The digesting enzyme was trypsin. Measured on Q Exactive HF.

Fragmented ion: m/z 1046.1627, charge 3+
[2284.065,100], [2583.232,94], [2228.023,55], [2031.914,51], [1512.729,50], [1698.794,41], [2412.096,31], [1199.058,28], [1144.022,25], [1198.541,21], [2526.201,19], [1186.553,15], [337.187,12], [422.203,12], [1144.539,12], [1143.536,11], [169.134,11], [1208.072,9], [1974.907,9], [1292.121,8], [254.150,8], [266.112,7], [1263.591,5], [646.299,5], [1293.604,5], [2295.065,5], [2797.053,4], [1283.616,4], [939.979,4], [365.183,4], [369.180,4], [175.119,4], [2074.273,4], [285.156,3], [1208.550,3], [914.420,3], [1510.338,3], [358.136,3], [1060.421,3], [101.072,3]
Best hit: GDQGPVGLQGPVGFEGEP[Oxidation]GRP[Oxidation]GSP[Oxidation]GLP[Oxidation]GMP[Oxidation]GR (prob. 25%); alternatively GDQGPVGLQGPVGFEGEP[Oxidation]GRP[Oxidation]GSP[Oxidation]GLPGM[Oxidation]P[Oxidation]GR (prob. 5%); alternatively GDQGPVGLQGPVGFEGEP[Oxidation]GRP[Oxidation]GSP[Oxidation]GLP[Oxidation]GM[Oxidation]PGR (prob. 5%)
Neutral mass: 3135.466 Da
Peak labels, taking the likeliest candidate: 175.119 [y1], 646.299 [y6], 1186.553 [y12], 1512.729 [y15], 1698.794 [y17], 914.420 [y18²⁺], 1974.907 [y19], 2031.914 [y20], 2228.023 [y22], 2526.201 [y25], 1263.591 [y25²⁺], 2583.232 [y26], 1292.121 [y26²⁺], 358.136 [b4], 1198.541 [y24-NH3²⁺], 1283.616 [y26-NH3²⁺], 1293.604 [b27-H2O²⁺], 254.150 [int(GPV)], 101.072 [Q immonium]